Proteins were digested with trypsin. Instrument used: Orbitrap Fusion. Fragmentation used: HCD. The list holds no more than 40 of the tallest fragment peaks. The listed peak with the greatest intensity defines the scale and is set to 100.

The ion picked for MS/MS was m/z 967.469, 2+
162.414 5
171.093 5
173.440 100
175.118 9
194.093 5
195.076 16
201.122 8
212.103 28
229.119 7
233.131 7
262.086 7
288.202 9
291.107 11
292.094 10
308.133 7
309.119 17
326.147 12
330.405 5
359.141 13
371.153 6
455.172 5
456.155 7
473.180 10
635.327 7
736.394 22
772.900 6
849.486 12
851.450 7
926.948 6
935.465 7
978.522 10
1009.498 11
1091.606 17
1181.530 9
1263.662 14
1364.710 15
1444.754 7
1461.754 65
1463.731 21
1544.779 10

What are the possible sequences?
NPNM(+15.99)PTGDIEIFATELR - 99%

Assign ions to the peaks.
1461.754 y13
212.103 b2
736.394 y6
309.119 b3-NH3
1091.606 y9
195.076 b2-NH3
1364.710 y12
1263.662 y11
326.147 b3
849.486 y7
978.522 y8
473.180 b4
175.118 y1
288.202 y2
201.122 DI-CO internal
262.086 NM(+15.99) internal
229.119 DI internal
308.133 b3-H2O
456.155 b4-NH3
935.465 precursor-CH4SO²⁺
371.153 PTGD internal
455.172 b4-H2O
194.093 b2-H2O

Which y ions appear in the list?
y1, y2, y6, y7, y8, y9, y11, y12 and y13.